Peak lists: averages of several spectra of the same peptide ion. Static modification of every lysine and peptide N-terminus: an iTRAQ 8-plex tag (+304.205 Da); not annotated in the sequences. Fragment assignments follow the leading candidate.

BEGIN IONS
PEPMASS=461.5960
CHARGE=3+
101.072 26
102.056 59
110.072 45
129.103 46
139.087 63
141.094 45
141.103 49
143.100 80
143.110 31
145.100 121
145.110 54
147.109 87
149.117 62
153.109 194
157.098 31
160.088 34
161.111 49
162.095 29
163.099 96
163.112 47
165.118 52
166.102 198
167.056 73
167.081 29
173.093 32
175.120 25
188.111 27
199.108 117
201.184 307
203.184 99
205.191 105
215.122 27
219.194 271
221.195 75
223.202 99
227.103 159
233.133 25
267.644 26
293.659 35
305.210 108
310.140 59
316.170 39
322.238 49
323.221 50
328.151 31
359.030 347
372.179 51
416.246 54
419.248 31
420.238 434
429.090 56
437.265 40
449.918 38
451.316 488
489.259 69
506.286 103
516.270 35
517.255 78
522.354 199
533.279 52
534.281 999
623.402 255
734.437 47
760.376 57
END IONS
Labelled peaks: 451.316 = y1 +K; 522.354 = y2 +A; 623.402 = y3 +T; 420.238 = b1 +D; 534.281 = b2 +N; 760.376 = b4 +PE; 734.437 = y4-H2O; 416.246 = y5-H2O²⁺; 516.270 = b2-H2O; 517.255 = b2-NH3; 506.286 = a2; 145.100 = int. TA-CO; 173.093 = int. TA; 199.108 = int. PE-CO; 227.103 = int. PE; 310.140 = int. PET-H2O; 328.151 = int. PET; 102.056 = Imm-E; 305.210 = intact tag
Leading candidate: DNPETAK
Estimated confidence: confident
Competing matches: none found
Calculated monoisotopic mass: 1381.7663 Da
Intensity explained: 51%
Bond coverage: 5 of 6
Protein match: Protein RecA (recA, P0A7G6)
Residues: 312-318
Taxon: Escherichia coli
Order taken from the database: P3-E4

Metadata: Organism of origin: Escherichia coli. MS2 fragmentation method: HCD.